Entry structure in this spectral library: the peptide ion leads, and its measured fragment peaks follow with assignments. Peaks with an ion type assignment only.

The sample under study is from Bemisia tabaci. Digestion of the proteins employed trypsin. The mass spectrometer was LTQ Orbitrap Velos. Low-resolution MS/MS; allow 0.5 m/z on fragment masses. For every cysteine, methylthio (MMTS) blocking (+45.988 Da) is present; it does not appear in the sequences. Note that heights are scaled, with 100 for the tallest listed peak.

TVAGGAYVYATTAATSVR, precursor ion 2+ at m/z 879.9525
439.35(20.5%) y9^2 or b6-18,
462.43(15.5%) y4,
515.30(5.8%) y5-18,
533.26(27.1%) y5,
602.26(35.7%) b7-18,
604.30(27.8%) y6,
620.34(7.6%) b7,
701.32(40.9%) b8-18,
702.37(8.5%) b8-18 isotope,
705.39(20.1%) y7,
719.38(14.8%) b8,
744.42(5.1%) y15^2,
779.86(16.8%) y16^2,
806.32(42.9%) y8,
859.37(17.0%) y9-18,
864.32(17.0%) b9-18,
871.22(15.2%) parent-18^2,
935.42(19.3%) b10-18,
1022.41(10.0%) y10-18,
1036.31(10.7%) b11-18,
1040.37(100.0%) y10,
1041.35(34.0%) y10 isotope,
1054.43(5.7%) b11,
1121.48(7.0%) y11-18,
1137.53(7.3%) b12-18,
1139.46(46.7%) y11,
1140.51(15.9%) y11 isotope,
1208.40(12.5%) b13-18,
1226.46(11.4%) b13,
1227.46(5.3%) b13 isotope,
1279.54(5.9%) b14-18,
1280.56(5.3%) b14-18 isotope,
1297.45(9.6%) b14,
1302.48(32.8%) y12,
1303.54(12.1%) y12 isotope,
1380.42(4.9%) b15-18,
1566.56(5.2%) b17-18
Probability correct: 99%

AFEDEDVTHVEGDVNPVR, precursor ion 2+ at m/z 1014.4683
584.29(86.0%) y5,
585.33(21.5%) y5 isotope,
699.37(10.2%) y6,
707.31(9.9%) b6,
756.37(49.4%) y7,
757.46(14.2%) y7 isotope,
783.47(31.5%) y14^2,
840.99(27.0%) y15^2,
885.34(100.0%) y8,
886.34(39.7%) y8 isotope,
905.49(20.4%) y16^2,
907.41(12.4%) b8,
979.16(7.5%) y17^2,
984.41(69.5%) y9,
985.43(29.8%) y9 isotope,
1005.54(28.5%) parent-18^2,
1026.29(9.9%) b9-18,
1044.31(23.9%) b9,
1045.34(15.6%) b9 isotope,
1121.42(78.3%) y10,
1122.50(50.3%) y10 isotope,
1143.33(54.5%) b10,
1144.34(21.0%) b10 isotope,
1222.44(92.3%) y11,
1223.46(58.0%) y11 isotope,
1272.36(35.4%) b11,
1273.35(25.3%) b11 isotope,
1321.53(21.6%) y12,
1322.55(21.1%) y12 isotope,
1427.33(7.5%) b13-17,
1436.52(9.4%) y13,
1444.39(49.9%) b13,
1445.34(30.1%) b13 isotope,
1543.49(12.4%) b14,
1544.49(12.9%) b14 isotope,
1657.46(16.4%) b15,
1658.46(12.7%) b15 isotope
Probability correct: 99%

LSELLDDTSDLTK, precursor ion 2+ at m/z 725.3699
528.26(9.5%) a5,
538.33(15.9%) b5-18,
556.23(15.3%) b5,
563.22(11.4%) y5,
625.48(14.3%) y11^2,
664.36(12.9%) y6,
669.00(8.8%) y12^2,
671.47(8.9%) b6,
716.12(47.7%) parent-18^2,
779.32(20.1%) y7,
894.31(100.0%) y8,
895.45(31.8%) y8 isotope,
974.32(8.1%) b9,
1007.31(55.5%) y9,
1008.37(26.0%) y9 isotope,
1089.39(8.1%) b10,
1120.37(25.5%) y10,
1121.41(9.5%) y10 isotope,
1184.43(8.0%) b11-18,
1202.43(9.6%) b11,
1249.55(7.9%) y11
Probability correct: 99%

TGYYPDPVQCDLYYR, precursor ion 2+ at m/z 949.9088
322.35(12.8%) b3,
457.29(11.5%) a4,
467.34(3.4%) b4-18,
485.23(12.6%) b4,
501.32(3.9%) y3,
601.92(9.3%) y9^2,
614.35(5.3%) y4,
679.30(3.8%) b6-18,
697.33(10.2%) b6,
698.25(4.2%) b6 isotope,
708.01(55.7%) y11^2,
789.54(72.3%) y12^2,
878.32(8.3%) y6,
879.30(4.2%) y6 isotope,
893.36(8.5%) b8,
894.33(4.2%) b8 isotope,
988.31(4.3%) y7-18,
989.45(5.0%) y7-17,
1006.34(18.0%) y7,
1007.28(7.6%) y7 isotope,
1170.48(3.4%) b10,
1202.36(40.9%) y9,
1203.35(23.7%) y9 isotope,
1285.31(3.4%) b11,
1317.41(4.3%) y10,
1396.50(3.6%) y11-18,
1414.42(100.0%) y11,
1415.40(66.2%) y11 isotope
Probability correct: 99%

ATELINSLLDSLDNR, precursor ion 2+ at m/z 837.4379
289.13(18.0%) y2,
517.31(14.3%) y4,
528.34(28.3%) b5,
604.38(83.7%) y5,
711.37(11.4%) b7-18,
719.33(97.1%) y6,
828.37(27.9%) parent-18^2,
937.49(29.4%) b9-18,
938.46(36.8%) b9-17,
945.14(40.2%) y8,
955.54(23.2%) b9,
1014.43(16.1%) y9-18,
1032.38(40.4%) y9,
1033.45(14.3%) y9 isotope,
1070.45(28.2%) b10,
1129.41(18.6%) y10-17 or a11,
1146.42(100.0%) y10,
1252.60(14.5%) b12-18,
1259.51(27.2%) y11,
1385.54(12.3%) b13
Probability correct: 99%